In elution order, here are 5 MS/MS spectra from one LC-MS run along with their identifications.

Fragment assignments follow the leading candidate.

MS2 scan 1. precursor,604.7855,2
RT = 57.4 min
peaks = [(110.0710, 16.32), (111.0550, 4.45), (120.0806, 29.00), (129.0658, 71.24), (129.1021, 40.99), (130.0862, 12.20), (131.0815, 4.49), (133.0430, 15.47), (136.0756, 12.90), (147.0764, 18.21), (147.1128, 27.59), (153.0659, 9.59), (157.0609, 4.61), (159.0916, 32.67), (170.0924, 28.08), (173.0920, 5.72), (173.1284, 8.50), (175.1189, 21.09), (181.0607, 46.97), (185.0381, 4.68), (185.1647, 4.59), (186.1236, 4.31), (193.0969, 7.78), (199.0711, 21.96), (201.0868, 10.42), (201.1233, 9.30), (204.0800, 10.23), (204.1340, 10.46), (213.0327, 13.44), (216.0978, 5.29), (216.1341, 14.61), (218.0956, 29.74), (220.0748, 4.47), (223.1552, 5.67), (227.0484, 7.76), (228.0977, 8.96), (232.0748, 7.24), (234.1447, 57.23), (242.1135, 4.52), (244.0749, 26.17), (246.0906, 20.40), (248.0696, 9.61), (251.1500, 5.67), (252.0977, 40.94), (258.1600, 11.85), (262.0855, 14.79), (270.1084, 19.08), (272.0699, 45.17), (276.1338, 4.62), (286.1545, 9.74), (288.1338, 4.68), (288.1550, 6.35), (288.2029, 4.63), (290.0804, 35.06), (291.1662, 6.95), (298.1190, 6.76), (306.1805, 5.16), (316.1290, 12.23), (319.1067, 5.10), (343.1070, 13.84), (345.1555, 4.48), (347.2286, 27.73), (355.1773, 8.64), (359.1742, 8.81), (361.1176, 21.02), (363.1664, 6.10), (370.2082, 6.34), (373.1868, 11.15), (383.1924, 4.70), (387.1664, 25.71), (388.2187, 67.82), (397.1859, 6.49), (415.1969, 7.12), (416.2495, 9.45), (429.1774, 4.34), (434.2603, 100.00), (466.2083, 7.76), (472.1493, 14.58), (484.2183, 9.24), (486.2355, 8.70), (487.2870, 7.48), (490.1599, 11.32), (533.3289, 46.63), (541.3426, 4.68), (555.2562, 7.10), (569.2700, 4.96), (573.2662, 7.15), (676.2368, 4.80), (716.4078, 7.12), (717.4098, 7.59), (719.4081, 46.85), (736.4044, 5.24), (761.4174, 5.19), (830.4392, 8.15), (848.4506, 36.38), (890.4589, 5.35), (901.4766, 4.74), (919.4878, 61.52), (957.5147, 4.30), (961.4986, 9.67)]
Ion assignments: 129.1021: y1-H2O, 130.0862: y1-NH3, 133.0430: Imm-C(cam), 147.1128: y1, 159.0916: Imm-W, 173.0920: AE-CO internal, 173.1284: SL-CO internal, 201.0868: AE internal, 201.1233: SL internal, 204.0800: C(+57.02)A-CO internal, 216.1341: y2-H2O, 232.0748: C(+57.02)A internal, 234.1447: y2, 258.1600: y5-H2O^2, 262.0855: a2, 272.0699: b2-H2O, 286.1545: WV internal, 288.1338: EW-CO internal, 288.1550: SLS internal, 290.0804: b2, 298.1190: EW-H2O internal, 316.1290: EW internal, 343.1070: b3-H2O, 347.2286: y3, 355.1773: WVS-H2O internal, 361.1176: b3, 373.1868: WVS internal, 387.1664: AEW internal, 397.1859: EWV-H2O internal, 415.1969: EWV internal, 416.2495: y4-H2O, 434.2603: y4, 472.1493: b4-H2O, 486.2355: AEWV internal, 490.1599: b4, 533.3289: y5, 676.2368: b5, 719.4081: y6, 830.4392: y7-H2O, 848.4506: y7, 901.4766: y8-H2O, 919.4878: y8
Possible peptides:
* (+42.01)-SC(+57.02)AEWVSLSK - 99%
Chemical formula: C52H81N13O18S

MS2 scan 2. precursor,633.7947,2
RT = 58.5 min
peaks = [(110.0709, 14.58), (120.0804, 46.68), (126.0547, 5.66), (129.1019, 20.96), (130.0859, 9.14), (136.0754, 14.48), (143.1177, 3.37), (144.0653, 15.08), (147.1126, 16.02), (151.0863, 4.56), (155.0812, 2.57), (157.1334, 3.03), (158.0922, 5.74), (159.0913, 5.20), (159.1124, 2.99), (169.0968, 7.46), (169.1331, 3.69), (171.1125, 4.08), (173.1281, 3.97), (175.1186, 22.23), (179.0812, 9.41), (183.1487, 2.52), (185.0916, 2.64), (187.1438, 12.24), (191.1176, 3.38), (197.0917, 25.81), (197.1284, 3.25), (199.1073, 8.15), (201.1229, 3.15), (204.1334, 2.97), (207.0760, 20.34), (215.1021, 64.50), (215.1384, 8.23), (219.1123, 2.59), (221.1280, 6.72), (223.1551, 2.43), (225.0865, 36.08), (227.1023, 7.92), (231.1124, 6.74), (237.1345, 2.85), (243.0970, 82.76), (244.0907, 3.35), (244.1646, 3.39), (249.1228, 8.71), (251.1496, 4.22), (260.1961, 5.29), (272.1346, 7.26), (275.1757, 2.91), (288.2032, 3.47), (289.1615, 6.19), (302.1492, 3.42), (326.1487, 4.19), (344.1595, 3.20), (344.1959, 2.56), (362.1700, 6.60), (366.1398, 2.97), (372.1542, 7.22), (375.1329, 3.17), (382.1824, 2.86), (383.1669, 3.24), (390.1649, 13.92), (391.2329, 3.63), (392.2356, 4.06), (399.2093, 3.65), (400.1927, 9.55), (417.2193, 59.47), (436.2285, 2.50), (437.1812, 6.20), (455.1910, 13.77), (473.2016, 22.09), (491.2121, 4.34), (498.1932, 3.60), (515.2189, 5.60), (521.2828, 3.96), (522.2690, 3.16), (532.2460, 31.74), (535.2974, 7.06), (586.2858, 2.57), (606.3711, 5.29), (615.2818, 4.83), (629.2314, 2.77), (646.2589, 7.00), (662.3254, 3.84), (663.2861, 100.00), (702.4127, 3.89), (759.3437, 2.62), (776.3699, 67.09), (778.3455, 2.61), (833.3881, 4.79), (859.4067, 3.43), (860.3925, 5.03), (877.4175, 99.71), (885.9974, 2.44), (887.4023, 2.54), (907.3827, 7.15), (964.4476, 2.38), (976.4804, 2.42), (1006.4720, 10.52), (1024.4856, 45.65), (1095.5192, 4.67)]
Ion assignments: 120.0804: Imm-F, 144.0653: a1, 158.0922: y1-NH3, 175.1186: y1, 187.1438: TI-CO internal, 191.1176: AF-CO internal, 197.1284: TI-H2O internal, 215.1021: a2, 215.1384: TI internal, 219.1123: AF internal, 221.1280: FT-CO internal, 225.0865: b2-H2O, 231.1124: FT-H2O internal, 243.0970: b2, 244.0907: DQ internal, 249.1228: FT internal, 272.1346: y2-NH3, 289.1615: y2, 362.1700: a3, 372.1542: b3-H2O, 375.1329: MDQ internal, 390.1649: b3, 399.2093: y3-H2O, 400.1927: y3-NH3, 417.2193: y3, 473.2016: b4-H2O, 491.2121: b4, 515.2189: y4-NH3, 532.2460: y4, 586.2858: b5-H2O, 646.2589: y5-NH3, 663.2861: y5, 759.3437: y6-NH3, 776.3699: y6, 859.4067: y7-H2O, 860.3925: y7-NH3, 877.4175: y7, 1006.4720: y8-H2O, 1024.4856: y8, 1095.5192: y9
Possible peptides:
* (+42.01)-EAFTIMDQNR - 85%
* (+42.01)-EAFTLMDQNR - 15%
Leucine and isoleucine cannot be told apart here.
Chemical formula: C53H83N15O19S

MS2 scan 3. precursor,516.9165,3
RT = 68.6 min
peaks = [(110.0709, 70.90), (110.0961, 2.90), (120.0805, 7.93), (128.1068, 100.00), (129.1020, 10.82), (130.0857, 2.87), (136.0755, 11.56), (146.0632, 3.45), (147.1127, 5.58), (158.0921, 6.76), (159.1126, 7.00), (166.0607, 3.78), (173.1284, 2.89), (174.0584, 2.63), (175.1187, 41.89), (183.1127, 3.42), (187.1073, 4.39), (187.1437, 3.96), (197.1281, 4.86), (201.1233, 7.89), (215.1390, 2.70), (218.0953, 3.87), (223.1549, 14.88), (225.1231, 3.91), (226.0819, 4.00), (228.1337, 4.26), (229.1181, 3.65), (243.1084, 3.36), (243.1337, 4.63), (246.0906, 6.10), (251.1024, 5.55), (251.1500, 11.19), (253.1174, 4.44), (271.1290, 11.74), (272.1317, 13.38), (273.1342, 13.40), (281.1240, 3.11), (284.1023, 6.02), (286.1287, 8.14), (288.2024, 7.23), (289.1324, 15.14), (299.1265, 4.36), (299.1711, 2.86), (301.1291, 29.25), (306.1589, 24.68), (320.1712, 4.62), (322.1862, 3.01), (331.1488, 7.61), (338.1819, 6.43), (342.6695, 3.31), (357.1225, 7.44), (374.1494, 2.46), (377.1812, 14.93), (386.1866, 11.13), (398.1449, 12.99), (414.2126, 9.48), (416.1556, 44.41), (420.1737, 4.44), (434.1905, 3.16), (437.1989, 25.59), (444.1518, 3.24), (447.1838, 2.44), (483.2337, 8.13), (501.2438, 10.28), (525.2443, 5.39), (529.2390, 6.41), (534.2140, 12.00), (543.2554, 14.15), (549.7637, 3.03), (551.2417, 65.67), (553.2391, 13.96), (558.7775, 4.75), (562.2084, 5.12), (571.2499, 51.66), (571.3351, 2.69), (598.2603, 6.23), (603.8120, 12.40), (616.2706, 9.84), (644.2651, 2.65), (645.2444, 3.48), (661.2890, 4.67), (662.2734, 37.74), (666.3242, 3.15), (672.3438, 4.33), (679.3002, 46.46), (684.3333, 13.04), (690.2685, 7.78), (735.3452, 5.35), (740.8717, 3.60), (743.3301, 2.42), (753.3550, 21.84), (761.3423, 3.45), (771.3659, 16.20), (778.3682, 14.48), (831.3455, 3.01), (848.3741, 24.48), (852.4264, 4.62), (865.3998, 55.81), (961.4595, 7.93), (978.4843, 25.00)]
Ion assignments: 110.0709: Imm-H, 128.1068: a1, 136.0755: Imm-Y, 158.0921: y1-NH3, 159.1126: SV-CO internal, 173.1284: IS-CO internal, 175.1187: y1, 183.1127: IS-H2O internal, 187.1073: SV internal, 201.1233: IS internal, 218.0953: NM-CO internal, 223.1549: HI-CO internal, 228.1337: VQ internal, 243.1084: QN internal, 243.1337: a2, 246.0906: NM internal, 251.1500: HI internal, 253.1174: b2-H2O, 271.1290: b2, 273.1342: YH-CO internal, 286.1287: b4^2, 289.1324: y2-NH3, 301.1291: YH internal, 306.1589: y2, 320.1712: HIS-H2O internal, 338.1819: HIS internal, 342.6695: b5^2, 374.1494: QNM internal, 377.1812: b6-H2O^2, 386.1866: b6^2, 414.2126: YHI internal, 416.1556: DYH internal, 420.1737: y3-NH3, 434.1905: b3, 437.1989: y3, 501.2438: YHIS internal, 529.2390: DYHI internal, 534.2140: y4-NH3, 543.2554: a4, 549.7637: y9-NH3^2, 551.2417: y4, 553.2391: b4-H2O, 571.2499: b4, 662.2734: y5-NH3, 666.3242: b5-H2O, 679.3002: y5, 684.3333: b5, 753.3550: b6-H2O, 761.3423: y6-NH3, 771.3659: b6, 778.3682: y6, 848.3741: y7-NH3, 852.4264: b7-H2O, 865.3998: y7, 961.4595: y8-NH3, 978.4843: y8
Possible peptides:
* (+42.01)-LDYHISVQNMMR - 99%
Chemical formula: C66H105N19O20S2

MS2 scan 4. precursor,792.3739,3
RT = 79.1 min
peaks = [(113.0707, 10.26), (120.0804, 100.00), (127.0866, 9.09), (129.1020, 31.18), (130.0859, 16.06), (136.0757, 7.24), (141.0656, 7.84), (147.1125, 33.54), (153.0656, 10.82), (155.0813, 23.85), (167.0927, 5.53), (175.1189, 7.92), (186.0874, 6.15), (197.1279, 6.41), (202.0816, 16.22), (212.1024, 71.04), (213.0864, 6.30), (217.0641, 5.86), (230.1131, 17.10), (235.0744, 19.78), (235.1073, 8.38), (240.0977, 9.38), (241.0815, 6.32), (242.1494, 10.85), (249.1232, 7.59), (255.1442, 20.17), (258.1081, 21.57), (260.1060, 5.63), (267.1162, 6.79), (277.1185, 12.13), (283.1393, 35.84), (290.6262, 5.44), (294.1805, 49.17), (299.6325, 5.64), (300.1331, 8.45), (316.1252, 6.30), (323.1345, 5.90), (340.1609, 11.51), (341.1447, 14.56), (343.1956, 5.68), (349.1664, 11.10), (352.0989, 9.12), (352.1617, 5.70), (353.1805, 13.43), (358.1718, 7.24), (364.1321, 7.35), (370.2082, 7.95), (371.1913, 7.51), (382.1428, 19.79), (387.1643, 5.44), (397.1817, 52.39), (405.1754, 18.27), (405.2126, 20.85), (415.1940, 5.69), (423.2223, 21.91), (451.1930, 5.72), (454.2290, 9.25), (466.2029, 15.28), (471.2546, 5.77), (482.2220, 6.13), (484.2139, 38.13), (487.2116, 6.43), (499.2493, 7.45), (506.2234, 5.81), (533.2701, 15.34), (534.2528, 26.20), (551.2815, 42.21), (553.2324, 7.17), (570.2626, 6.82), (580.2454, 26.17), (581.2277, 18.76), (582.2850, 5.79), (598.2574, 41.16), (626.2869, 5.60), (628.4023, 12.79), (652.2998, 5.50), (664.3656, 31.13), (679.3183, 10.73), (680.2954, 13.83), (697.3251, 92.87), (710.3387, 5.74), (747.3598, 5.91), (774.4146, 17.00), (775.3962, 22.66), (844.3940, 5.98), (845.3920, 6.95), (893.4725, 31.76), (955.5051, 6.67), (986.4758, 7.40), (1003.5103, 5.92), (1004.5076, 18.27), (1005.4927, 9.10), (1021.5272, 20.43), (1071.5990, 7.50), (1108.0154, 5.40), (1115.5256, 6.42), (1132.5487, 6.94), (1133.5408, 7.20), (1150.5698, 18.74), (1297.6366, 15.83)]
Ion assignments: 120.0804: Imm-F, 129.1020: y1-H2O, 130.0859: y1-NH3, 147.1125: y1, 153.0656: b2-H2O, 186.0874: GGA internal, 294.1805: y2, 316.1252: NSN internal, 340.1609: QTQ-H2O internal, 343.1956: TQI internal, 353.1805: IQE-H2O internal, 358.1718: QTQ internal, 370.2082: QIQ internal, 371.1913: IQE internal, 387.1643: ANSN internal, 405.1754: FEQ internal, 405.2126: y3-H2O, 415.1940: NSNV internal, 423.2223: y3, 471.2546: QTQI internal, 487.2116: EQTQ internal, 499.2493: QIQE internal, 506.2234: FEQT internal, 533.2701: y4-H2O, 534.2528: y4-NH3, 551.2815: y4, 664.3656: y5, 774.4146: y6-H2O, 775.3962: y6-NH3, 893.4725: y7, 1003.5103: y8-H2O, 1004.5076: y8-NH3, 1021.5272: y8, 1133.5408: y9-NH3, 1150.5698: y9, 1297.6366: y10
Possible peptides:
* (+42.01)-AGGANSNVFSMFEQTQIQEFK - 90%
Chemical formula: C104H155N27O35S

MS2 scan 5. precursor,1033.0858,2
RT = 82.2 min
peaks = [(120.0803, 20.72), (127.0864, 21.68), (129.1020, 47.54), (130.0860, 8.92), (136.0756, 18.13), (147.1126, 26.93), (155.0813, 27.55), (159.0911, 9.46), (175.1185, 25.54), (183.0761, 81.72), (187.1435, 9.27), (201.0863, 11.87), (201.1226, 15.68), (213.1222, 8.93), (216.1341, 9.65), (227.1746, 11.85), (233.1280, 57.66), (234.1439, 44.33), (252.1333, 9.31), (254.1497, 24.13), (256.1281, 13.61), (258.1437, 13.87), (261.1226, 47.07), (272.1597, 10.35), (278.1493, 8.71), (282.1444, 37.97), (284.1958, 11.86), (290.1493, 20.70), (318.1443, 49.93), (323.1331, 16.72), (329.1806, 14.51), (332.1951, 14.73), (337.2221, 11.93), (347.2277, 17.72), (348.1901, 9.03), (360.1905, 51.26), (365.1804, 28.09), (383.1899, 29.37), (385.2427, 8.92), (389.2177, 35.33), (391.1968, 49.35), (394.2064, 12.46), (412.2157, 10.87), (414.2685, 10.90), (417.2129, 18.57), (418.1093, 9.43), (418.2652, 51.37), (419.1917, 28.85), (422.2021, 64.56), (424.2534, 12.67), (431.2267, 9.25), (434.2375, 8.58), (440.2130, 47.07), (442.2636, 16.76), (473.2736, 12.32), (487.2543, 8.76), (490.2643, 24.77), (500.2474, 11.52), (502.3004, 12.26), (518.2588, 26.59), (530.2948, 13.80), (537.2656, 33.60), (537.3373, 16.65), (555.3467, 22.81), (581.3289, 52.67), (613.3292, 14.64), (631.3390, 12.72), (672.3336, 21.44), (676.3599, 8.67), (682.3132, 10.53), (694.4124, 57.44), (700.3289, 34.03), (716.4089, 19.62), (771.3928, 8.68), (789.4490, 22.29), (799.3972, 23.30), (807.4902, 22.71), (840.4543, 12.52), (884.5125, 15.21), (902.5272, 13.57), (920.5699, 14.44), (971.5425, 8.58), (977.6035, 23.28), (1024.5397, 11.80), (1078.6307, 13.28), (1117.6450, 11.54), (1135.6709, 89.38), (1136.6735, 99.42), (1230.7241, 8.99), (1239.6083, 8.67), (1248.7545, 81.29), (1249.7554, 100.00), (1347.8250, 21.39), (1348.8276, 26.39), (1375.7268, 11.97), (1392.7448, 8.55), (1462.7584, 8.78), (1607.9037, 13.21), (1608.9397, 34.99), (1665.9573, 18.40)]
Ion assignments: 129.1020: y1-H2O, 130.0860: y1-NH3, 136.0756: Imm-Y, 147.1126: y1, 183.0761: b2-H2O, 201.0863: b2, 216.1341: y2-H2O, 234.1439: y2, 256.1281: TGP internal, 258.1437: GVT internal, 272.1597: a3, 282.1444: b3-H2O, 284.1958: GLI internal, 318.1443: GPY internal, 329.1806: LGTG internal, 347.2277: y3, 348.1901: LYA internal, 360.1905: PYV internal, 383.1899: b4-H2O, 385.2427: TGLI internal, 417.2129: GPYV internal, 418.2652: y4, 419.1917: TGPY internal, 440.2130: b5-H2O, 473.2736: PYVL internal, 530.2948: PYVLG internal, 537.2656: b6-H2O, 581.3289: y5, 694.4124: y6, 700.3289: b7-H2O, 799.3972: b8-H2O, 807.4902: y7, 920.5699: y8, 977.6035: y9, 1135.6709: y11, 1136.6735: y11 iso1, 1248.7545: y12, 1249.7554: y12 iso1, 1347.8250: y13, 1348.8276: y13 iso1
Possible peptides:
* (+42.01)-TGVTGPYVLGTGLILYALSK - 99%
Chemical formula: C97H157N21O28

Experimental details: The biological material was derived from Homo sapiens. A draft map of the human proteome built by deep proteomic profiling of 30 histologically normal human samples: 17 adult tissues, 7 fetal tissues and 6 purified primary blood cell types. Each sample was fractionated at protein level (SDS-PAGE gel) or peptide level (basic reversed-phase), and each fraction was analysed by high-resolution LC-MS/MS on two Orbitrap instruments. Sample conditions: clinical group: histologically normal; time: adult; material: heart; extract: SDS-PAGE gel protein fractionation; method: gel fractionation, LTQ Orbitrap Elite; fraction: 18. The digestion used trypsin. Dissociation method: HCD.